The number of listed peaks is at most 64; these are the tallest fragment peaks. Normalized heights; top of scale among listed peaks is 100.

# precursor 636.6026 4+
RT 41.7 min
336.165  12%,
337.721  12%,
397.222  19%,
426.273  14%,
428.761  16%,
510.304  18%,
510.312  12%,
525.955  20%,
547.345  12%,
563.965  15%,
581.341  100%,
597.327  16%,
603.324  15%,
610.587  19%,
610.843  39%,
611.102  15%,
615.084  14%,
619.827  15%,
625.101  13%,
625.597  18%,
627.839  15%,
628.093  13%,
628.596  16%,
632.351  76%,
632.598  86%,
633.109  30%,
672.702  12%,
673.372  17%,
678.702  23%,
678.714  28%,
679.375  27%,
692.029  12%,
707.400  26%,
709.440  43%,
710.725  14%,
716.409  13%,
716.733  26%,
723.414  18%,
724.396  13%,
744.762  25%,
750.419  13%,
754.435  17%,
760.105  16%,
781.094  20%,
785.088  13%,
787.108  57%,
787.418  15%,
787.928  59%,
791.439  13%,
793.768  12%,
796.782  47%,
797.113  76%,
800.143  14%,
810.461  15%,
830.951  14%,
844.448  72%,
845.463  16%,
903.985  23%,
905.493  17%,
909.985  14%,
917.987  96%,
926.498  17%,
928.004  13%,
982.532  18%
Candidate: NAFGRLSTSIRELQNFKALLQH
Chance of being right: 90%
Mods: none
Intensity explained: 46%
Bonds covered: 9 of 21
From protein: ERO1-like protein beta (Ero1b, Q8R2E9)
Protein's organism: Mus musculus
Measured neutral mass: 2542.381 Da
Order not fixed by the main ion series: A2-L13, L20-Q21
Peak identities:
336.165  12% = none,
337.721  12% = none,
397.222  19% = y(3),
426.273  14% = int(ALLQ),
428.761  16% = y(7)++,
510.304  18% = y(4),
510.312  12% = none,
525.955  20% = none,
547.345  12% = none,
563.965  15% = none,
581.341  100% = y(5),
597.327  16% = none,
603.324  15% = none,
610.587  19% = none,
610.843  39% = none,
611.102  15% = none,
615.084  14% = none,
619.827  15% = none,
625.101  13% = none,
625.597  18% = none,
627.839  15% = none,
628.093  13% = none,
628.596  16% = none,
632.351  76% = precursor-NH3++++,
632.598  86% = precursor-NH3++++ isotope,
633.109  30% = none,
672.702  12% = none,
673.372  17% = none,
678.702  23% = b(18)+++,
678.714  28% = none,
679.375  27% = none,
692.029  12% = none,
707.400  26% = none,
709.440  43% = y(6),
710.725  14% = none,
716.409  13% = b(19)+++,
716.733  26% = none,
723.414  18% = b(13)++,
724.396  13% = none,
744.762  25% = none,
750.419  13% = none,
754.435  17% = none,
760.105  16% = none,
781.094  20% = none,
785.088  13% = none,
787.108  57% = none,
787.418  15% = b(14)++,
787.928  59% = none,
791.439  13% = none,
793.768  12% = none,
796.782  47% = b(21)+++,
797.113  76% = b(21)+++ isotope,
800.143  14% = none,
810.461  15% = y(21)+++,
830.951  14% = none,
844.448  72% = b(15)++,
845.463  16% = none,
903.985  23% = none,
905.493  17% = none,
909.985  14% = none,
917.987  96% = b(16)++,
926.498  17% = none,
928.004  13% = none,
982.532  18% = none

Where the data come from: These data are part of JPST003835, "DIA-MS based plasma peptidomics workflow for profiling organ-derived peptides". Species sampled: Mus musculus. Conditions of this sample: material: pancreas; extract: endogenous peptide extract. Which protease was used? None; the peptides were measured undigested. The measurements were made on timsTOF HT.